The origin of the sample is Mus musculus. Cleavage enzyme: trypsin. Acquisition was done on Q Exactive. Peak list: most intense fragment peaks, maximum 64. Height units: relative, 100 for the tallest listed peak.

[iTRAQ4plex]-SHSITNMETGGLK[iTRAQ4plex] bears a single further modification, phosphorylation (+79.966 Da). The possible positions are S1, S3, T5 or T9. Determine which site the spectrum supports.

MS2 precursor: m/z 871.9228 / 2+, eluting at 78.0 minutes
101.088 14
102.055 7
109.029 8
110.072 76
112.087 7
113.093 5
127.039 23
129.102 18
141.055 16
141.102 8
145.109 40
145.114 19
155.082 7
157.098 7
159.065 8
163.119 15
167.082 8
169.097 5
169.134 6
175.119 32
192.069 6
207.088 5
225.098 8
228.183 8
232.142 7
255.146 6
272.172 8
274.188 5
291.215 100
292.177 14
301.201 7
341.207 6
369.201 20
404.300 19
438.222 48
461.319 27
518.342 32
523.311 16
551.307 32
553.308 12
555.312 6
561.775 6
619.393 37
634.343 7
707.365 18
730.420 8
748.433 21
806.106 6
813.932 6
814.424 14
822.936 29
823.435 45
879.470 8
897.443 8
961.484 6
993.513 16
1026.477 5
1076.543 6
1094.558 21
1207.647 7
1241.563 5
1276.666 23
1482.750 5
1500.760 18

The ions b1 at 232.142 and b2 at 369.201 fit S3 and not S1. Take y9 at 1094.558 and y10 at 1207.647: this evidence fits S3 and not T5. The modification must be on S3, not on T9, to fit y5 at 619.393, y6 at 748.433 and y9 at 1094.558. S3 is the site: [iTRAQ4plex]-SHS[Phospho]ITNMETGGLK[iTRAQ4plex].

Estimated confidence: secure
Assigned peaks: 102.055 immonium E, 110.072 immonium H, 145.109 cleaved tag, 232.142 b1, 274.188 y1-NH3, 291.215 y1, 341.207 a2, 369.201 b2, 404.300 y2, 438.222 b3-H3PO4, 461.319 y3, 518.342 y4, 551.307 b4-H3PO4, 619.393 y5, 707.365 y12-H3PO4(2+), 730.420 y6-H2O, 748.433 y6, 822.936 precursor-H3PO4(2+), 823.435 precursor-H3PO4(2+)+i, 879.470 y7, 897.443 b7-H3PO4, 993.513 y8, 1026.477 b8-H3PO4, 1076.543 y9-H2O, 1094.558 y9, 1207.647 y10, 1241.563 b11-H3PO4, 1276.666 y11-H3PO4